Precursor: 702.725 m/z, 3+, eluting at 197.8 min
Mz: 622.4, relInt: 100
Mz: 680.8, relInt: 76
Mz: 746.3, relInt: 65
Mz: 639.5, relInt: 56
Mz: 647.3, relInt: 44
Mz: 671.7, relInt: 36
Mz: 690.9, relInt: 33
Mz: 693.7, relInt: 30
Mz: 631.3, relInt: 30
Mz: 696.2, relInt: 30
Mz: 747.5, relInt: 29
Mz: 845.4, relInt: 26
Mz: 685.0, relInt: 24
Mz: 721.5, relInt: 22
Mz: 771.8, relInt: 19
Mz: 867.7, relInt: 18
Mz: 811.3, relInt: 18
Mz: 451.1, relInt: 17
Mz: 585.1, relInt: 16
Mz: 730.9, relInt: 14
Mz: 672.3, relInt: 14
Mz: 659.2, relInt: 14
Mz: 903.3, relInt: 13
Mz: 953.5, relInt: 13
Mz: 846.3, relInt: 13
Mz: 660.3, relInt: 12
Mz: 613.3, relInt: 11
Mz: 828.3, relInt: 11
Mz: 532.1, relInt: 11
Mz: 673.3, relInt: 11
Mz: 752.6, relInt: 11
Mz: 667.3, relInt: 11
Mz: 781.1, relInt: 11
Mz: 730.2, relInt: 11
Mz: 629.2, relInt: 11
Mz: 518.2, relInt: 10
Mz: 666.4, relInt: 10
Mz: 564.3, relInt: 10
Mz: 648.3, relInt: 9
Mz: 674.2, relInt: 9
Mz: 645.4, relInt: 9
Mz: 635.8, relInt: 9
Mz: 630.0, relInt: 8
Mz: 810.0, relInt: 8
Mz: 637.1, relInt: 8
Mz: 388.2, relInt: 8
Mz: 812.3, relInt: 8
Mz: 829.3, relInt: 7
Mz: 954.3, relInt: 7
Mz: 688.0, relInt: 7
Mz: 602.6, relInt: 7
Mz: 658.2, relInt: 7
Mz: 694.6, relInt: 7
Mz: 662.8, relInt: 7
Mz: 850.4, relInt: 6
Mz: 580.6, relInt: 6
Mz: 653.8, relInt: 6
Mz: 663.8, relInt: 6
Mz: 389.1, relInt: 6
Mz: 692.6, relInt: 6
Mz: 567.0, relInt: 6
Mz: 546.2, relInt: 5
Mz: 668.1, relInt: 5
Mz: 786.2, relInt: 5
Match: EATADDLIK(tmtpro)VVEELTR [firm, 99%]
Mods: a TMTpro tag on K9 | Calculated monoisotopic mass: 2105.1541 Da | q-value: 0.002 | Taxon: Mus musculus
Fragment matches:
518.2  y4
585.1  b6-H2O
622.4  b9-H2O²⁺
631.3  b9²⁺
639.5  y8²⁺
647.3  y5
648.3  y5+i
680.8  b10²⁺
696.2  y9²⁺
721.5  b11-H2O²⁺
730.2  b11²⁺
746.3  y6
752.6  y10²⁺
810.0  y11²⁺
828.3  y7-NH3
845.4  y7
846.3  y7+i
867.7  y12²⁺
903.3  y13²⁺
953.5  y14²⁺

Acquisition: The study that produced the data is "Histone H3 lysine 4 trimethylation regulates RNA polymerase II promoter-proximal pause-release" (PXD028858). Taxonomy: Mus musculus. Sample conditions: strain: E14 embryonic stem cells, DPY30-mAID; material: cells; extract: immunoprecipitate; mixed conditions: vehicle (DMSO) 0 h and auxin 8 h; anti-RNA polymerase II and IgG control pull-downs. enzyme=trypsin. Mass spectrometer: Orbitrap Fusion Lumos. Fragmentation method: CID. Low-resolution MS/MS; allow 0.5 m/z on fragment masses.